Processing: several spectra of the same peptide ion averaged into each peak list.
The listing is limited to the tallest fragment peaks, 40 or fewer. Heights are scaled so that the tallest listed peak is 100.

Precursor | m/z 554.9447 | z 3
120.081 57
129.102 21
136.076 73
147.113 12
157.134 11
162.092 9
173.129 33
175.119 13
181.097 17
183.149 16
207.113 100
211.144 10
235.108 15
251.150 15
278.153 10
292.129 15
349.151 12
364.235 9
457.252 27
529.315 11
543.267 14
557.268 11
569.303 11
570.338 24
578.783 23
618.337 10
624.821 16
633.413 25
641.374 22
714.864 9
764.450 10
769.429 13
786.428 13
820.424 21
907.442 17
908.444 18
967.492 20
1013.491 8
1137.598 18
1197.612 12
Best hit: SFYQGLFGLDKEMK [99%]
Modified residues: none
Molecular formula: C77H115N17O22S
Explained intensity: 51%
Bonds covered: 6 of 13
Source protein: Glutathione-binding protein GsiB (gsiB, P75797)
Order taken from the database: S1-F2, Y3-Q4, G5-L6, G8-E12
Matched peaks:
- 120.081: imm(F)
- 129.102: y1-H2O
- 136.076: imm(Y)
- 147.113: y1
- 207.113: a2
- 235.108: b2
- 278.153: y2
- 292.129: int(YQ)
- 349.151: int(YQG)
- 569.303: y10++
- 624.821: y11-NH3++
- 714.864: y12++
- 820.424: y7
- 967.492: y8
- 1137.598: y10

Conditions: Sample: Escherichia coli. Fragmentation mode: HCD.